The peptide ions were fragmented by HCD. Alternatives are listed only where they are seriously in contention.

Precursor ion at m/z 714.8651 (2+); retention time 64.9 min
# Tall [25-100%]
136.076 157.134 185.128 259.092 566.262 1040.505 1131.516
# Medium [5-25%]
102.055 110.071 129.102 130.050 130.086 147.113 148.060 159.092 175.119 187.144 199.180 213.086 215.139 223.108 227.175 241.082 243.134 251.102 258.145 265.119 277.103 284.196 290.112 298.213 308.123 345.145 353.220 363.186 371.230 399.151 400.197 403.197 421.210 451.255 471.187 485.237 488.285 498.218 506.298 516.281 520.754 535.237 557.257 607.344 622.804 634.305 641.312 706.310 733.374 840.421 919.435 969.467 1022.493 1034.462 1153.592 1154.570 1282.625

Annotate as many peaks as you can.
102.055 immonium E; 129.102 y(1)-18; 130.086 y(1)-17; 147.113 y(1); 157.134 a(2); 185.128 b(2); 258.145 y(2)-18; 298.213 b(3); 363.186 y(3); 399.151 int. PDGE; 498.218 int. PDGEV; 535.237 y(5); 557.257 y(11)-18^2; 566.262 y(11)^2; 622.804 y(12)^2; 634.305 y(6); 733.374 y(7); 919.435 y(9); 1034.462 y(10); 1131.516 y(11); 1282.625 b(13)

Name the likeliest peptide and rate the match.
AILPDGEVVGDSEK - almost certain